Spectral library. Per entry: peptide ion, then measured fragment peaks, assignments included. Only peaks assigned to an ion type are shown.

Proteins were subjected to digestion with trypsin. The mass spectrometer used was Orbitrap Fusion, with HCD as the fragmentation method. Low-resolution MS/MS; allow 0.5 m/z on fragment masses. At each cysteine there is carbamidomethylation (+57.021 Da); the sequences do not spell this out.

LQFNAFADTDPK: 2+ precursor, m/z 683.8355
(147.05,11) y1
(225.09,35) b2-NH3
(242.18,67) b2
(244.22,79) y2
(389.20,10) b3
(460.22,16) y4
(557.35,9) b5-NH3 or y5-H2O
(575.36,32) y5
(646.27,23) y6
(793.42,32) y7
(794.49,17) y7 M+1
(864.44,21) y8
(890.44,9) b8-NH3
(978.48,31) y9
(1125.53,100) y10
(1126.52,27) y10 M+1
Reliability: almost certain